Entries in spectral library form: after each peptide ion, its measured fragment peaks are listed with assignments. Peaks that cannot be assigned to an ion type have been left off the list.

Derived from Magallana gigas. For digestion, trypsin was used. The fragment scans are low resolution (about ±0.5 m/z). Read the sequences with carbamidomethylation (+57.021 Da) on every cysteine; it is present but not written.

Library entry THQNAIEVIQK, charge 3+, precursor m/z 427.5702
276.75, 27 b5^2; 333.27, 66 b6^2; 365.29, 14 y6^2; 397.63, 15 b7^2
447.30, 13 b8^2; 487.31, 19 y4; 552.23, 47 b5; 553.30, 9 b5 13C
567.90, 24 b10^2; 616.37, 100 y5; 617.35, 19 y5 13C; 665.32, 9 b6
729.40, 19 y6
Certainty: 99%

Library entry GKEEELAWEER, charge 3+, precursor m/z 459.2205
304.25, 17 y2; 310.27, 72 y4^2; 343.71, 38 b6^2; 345.82, 45 y5^2
370.31, 20 b7-H2O^2; 379.31, 91 b7^2; 433.23, 62 y3; 472.35, 31 b8^2
536.48, 43 b9^2; 573.31, 21 b5; 619.24, 100 y4; 620.22, 18 y4 13C
686.27, 27 b6; 690.31, 18 y5; 757.36, 36 b7
Certainty: 99%

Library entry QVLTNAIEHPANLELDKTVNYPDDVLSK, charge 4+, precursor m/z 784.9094
610.36, 19 b6-NH3; 757.09, 44 y20^3 or b14-H2O^2; 773.47, 38 y7; 774.36, 15 y7 13C
800.08, 15 y21^3; 804.09, 13 y14^2; 837.73, 68 y22^3; 859.72, 14 b23^3 or y15-H2O^2
861.50, 55 y23^3; 899.23, 64 y24^3; 925.02, 15 y16^2; 933.18, 100 y25^3
936.59, 15 y8; 970.62, 84 y26^3; 982.17, 14 y17^2; 988.44, 15 b9-H2O
1050.46, 27 y9; 1051.62, 21 y9 13C; 1066.27, 39 y19^2
Certainty: 99%

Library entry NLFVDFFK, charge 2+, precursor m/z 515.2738
200.13, 23 a2; 228.17, 19 b2; 375.28, 16 b3; 376.33, 2 b3 13C
401.87, 5 y6^2; 441.33, 4 y3; 458.47, 6 y7^2; 474.34, 5 b4
506.11, 24 prec-H2O^2; 556.29, 9 y4; 655.41, 28 y5; 656.41, 10 y5 13C
802.47, 100 y6; 803.46, 37 y6 13C
Certainty: 99%